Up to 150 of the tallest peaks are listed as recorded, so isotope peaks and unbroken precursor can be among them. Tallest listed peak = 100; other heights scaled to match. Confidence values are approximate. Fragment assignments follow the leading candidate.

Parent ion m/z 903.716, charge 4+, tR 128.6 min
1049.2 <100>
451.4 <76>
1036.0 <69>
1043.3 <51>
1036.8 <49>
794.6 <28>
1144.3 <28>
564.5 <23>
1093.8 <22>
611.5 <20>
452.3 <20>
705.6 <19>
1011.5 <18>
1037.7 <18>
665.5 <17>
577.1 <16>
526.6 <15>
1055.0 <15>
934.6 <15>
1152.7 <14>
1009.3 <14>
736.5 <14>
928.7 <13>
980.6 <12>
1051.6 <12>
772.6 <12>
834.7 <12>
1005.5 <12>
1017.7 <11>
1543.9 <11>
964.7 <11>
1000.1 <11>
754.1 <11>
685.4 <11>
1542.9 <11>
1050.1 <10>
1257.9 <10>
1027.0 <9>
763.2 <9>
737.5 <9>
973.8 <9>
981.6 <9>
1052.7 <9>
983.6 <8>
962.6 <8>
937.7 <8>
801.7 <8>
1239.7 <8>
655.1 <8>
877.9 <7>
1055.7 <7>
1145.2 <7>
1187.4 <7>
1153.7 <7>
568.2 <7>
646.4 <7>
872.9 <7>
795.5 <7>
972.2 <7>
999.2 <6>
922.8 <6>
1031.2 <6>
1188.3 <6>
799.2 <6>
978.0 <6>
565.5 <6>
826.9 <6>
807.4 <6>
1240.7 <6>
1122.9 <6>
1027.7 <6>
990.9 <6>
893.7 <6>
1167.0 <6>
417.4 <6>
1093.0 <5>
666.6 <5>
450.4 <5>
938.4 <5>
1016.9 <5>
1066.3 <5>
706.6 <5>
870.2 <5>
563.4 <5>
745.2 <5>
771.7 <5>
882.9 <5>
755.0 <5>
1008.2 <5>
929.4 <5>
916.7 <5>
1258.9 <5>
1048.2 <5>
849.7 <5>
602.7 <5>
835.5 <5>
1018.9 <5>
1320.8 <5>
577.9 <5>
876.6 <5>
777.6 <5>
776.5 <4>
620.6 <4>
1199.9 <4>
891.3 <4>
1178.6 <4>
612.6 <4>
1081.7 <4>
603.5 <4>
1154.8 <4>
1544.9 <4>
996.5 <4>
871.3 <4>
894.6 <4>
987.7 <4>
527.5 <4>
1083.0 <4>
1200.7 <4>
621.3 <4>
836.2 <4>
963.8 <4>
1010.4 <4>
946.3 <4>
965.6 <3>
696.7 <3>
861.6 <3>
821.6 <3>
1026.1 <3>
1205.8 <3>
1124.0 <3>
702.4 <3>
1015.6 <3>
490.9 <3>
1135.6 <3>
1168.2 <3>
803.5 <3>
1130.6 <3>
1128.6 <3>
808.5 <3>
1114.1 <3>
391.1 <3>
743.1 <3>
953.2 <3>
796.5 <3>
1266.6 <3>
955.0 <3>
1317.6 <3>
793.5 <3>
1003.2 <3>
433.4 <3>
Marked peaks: y1 451.4 | y2 564.5 | y3 665.5 | y4 794.6 | y5 893.7 | y7 1081.7 | y13++ 834.7 | y17++ 1036.0 | b4 736.5 | b7 1051.6 | b8 1152.7 | b9 1239.7 | b12 1542.9 | b15++ 937.7 | y4-H2O 776.5 | b15-H2O++ 928.7 | y6-H2O or b6-H2O 962.6 | b6 or y6 980.6 | y1 isotope 452.3 | y2 isotope 565.5 | y3 isotope 666.6 | b4 isotope 737.5 | y4 isotope 795.5 | y5 isotope 894.6 | b7 isotope 1052.7 | b8 isotope 1153.7 | b9 isotope 1240.7 | b12 isotope 1543.9
Peptide: (tmtpro)-QSTDPFATSSTDPFSAANNSSITSVETLK(tmtpro)
Posterior probability: 99%
Also possible: none
Intensity explained: 30%; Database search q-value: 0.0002; Precursor neutral mass: 3610.835 Da; Order taken from the database: Q1-D4, P5-A7, S10-D12, P13-S15, A17-I22, T23-S24

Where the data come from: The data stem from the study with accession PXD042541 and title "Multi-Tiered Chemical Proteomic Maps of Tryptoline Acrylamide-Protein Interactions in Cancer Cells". The sample was prepared from Homo sapiens. The study maps protein targets of stereochemically defined, alkyne-tagged tryptoline acrylamide electrophiles (stereoprobes) in human cancer cells. It combines protein-directed and cysteine-directed activity-based protein profiling of compound-treated cells. Each run appears to combine several compound treatments in one multiplexed sample. Human cancer cells treated with alkynylated stereoprobes; labelled proteins enriched and analysed by multiplexed chemoproteomic LC-MS/MS on Orbitrap Fusion/Eclipse. Proteolytic enzyme: trypsin. Fragmentation: CID. MS2 resolution: low (0.5 m/z tolerance).